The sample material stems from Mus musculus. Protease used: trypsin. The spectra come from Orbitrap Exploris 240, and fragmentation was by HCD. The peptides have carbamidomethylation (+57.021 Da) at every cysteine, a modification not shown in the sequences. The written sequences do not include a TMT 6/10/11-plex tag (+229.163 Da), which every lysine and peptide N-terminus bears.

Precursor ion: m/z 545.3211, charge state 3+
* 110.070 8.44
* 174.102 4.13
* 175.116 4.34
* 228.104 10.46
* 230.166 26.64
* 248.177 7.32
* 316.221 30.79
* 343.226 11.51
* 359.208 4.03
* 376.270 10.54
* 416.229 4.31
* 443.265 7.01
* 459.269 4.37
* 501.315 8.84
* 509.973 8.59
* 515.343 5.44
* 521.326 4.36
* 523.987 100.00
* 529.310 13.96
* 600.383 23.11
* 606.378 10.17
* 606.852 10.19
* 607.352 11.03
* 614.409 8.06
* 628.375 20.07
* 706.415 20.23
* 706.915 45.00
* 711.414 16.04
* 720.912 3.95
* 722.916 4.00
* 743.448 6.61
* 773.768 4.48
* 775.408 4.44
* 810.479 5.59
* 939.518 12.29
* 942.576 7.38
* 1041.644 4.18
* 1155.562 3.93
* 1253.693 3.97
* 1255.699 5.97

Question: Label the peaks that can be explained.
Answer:
230.17 tag ion
316.22 y3^2
359.21 b1
376.27 y1
416.23 b2
501.32 a3
515.34 y2-NH3
523.99 p-CH4SO^3
529.31 b3
600.38 a4
614.41 y3-NH3
628.38 b4
711.41 b5-CH4SO
743.45 y4-NH3
775.41 b5
810.48 b6-CH4SO
939.52 b7-CH4SO
942.58 y6-CH4SO
1041.64 y7-CH4SO

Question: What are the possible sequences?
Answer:
* EGLVM[Oxidation]VEVRK (prob. 0.99)

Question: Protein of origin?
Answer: Staphylococcal nuclease domain-containing protein 1 (Snd1, Q78PY7), residues 858 to 867.

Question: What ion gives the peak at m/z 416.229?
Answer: m/z 416.229: b2, the first 2 residues (EG), charge 1+.